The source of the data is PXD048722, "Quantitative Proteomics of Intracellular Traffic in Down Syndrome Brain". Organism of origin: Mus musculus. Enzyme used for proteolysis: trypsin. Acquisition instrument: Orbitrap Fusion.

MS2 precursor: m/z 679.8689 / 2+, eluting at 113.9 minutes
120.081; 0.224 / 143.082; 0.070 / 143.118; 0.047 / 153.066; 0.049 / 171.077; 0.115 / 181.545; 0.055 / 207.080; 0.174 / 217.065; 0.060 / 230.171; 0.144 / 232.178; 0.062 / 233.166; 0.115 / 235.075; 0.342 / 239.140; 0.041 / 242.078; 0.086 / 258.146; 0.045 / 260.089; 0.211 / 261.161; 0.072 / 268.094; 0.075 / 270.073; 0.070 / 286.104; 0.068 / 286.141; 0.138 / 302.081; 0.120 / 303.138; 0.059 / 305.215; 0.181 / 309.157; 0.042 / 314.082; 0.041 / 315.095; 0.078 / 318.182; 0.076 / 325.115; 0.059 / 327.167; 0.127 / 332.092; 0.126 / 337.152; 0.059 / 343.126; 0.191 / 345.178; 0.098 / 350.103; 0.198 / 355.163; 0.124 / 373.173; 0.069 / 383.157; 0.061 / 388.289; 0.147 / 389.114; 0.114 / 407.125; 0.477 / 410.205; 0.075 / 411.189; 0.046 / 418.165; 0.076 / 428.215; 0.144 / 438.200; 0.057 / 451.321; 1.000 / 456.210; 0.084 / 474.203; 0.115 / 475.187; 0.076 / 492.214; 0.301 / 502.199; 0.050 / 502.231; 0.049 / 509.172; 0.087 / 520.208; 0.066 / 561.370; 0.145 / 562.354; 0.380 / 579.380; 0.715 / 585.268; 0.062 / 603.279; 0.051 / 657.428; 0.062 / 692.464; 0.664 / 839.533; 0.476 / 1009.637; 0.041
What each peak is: 451.321 is y1, 579.380 is y2, 692.464 is y3, 839.533 is y4, 1009.637 is y6, 235.075 is b2, 350.103 is b3, 407.125 is b4, 520.208 is b5, 561.370 is y2-18, 562.354 is y2-17, 171.077 is b2-64, 217.065 is b2-18, 286.104 is b3-64, 332.092 is b3-18, 343.126 is b4-64, 389.114 is b4-18, 456.210 is b5-64, 502.199 is b5-18, 603.279 is b6-64, 207.080 is a2, 492.214 is a5, 233.166 is internal-LF-28, 242.078 is internal-SDG-18, 260.089 is internal-SDG, 261.161 is internal-LF, 286.141 is internal-DGL, 318.182 is internal-GLF, 373.173 is internal-SDGL, 120.081 is imm(F), 305.215 is cleaved tag
Best hit: M(ox)SDGLFLQK(tmtpro) (confidence 99%)
Formula: C54[13C]7H100N12[15N]2O18S; Theoretical neutral mass: 1357.7236 Da; Error: -0.3 ppm; Matched intensity: 74%; Protein match: Isocitrate dehydrogenase [NAD] subunit alpha, mitochondrial (Idh3a, Q9D6R2); Residues whose order the peaks leave open: M1-S2